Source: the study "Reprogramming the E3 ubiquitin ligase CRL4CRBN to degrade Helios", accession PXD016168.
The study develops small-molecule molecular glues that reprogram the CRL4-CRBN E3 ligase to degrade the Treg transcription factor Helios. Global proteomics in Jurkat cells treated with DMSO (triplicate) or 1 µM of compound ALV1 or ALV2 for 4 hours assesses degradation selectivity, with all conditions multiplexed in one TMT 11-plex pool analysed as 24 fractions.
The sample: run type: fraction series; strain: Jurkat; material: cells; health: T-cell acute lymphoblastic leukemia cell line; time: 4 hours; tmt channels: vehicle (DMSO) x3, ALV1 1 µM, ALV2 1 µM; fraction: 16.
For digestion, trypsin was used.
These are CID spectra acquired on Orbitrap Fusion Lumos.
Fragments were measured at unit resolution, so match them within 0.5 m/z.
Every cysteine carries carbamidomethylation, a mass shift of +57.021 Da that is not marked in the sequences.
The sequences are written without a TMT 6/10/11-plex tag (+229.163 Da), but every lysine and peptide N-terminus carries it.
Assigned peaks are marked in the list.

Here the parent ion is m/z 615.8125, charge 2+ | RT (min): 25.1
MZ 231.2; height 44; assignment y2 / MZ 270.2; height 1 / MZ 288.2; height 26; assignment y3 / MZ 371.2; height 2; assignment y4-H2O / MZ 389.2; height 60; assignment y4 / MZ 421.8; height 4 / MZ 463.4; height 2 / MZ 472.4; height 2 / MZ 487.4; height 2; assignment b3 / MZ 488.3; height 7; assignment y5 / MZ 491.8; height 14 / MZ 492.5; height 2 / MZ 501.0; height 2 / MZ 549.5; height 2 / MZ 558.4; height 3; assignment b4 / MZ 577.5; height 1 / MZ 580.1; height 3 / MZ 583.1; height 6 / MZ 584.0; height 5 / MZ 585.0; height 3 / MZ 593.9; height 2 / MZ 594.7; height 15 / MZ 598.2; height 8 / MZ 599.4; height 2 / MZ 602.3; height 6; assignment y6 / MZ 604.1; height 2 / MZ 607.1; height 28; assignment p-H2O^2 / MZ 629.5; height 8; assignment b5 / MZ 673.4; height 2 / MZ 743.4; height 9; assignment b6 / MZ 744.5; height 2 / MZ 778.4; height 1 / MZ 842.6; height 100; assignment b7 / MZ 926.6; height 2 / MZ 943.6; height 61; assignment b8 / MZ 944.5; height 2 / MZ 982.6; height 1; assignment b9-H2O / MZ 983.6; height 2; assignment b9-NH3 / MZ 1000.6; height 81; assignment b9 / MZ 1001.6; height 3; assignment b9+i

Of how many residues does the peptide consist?
It contains 11 residues.

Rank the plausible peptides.
1. GAEAANVTGPD, probability 99%

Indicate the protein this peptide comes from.
Y-box-binding protein 3 (YBX3, P16989), residues 151 to 161.

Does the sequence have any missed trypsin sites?
Missed cleavages: none.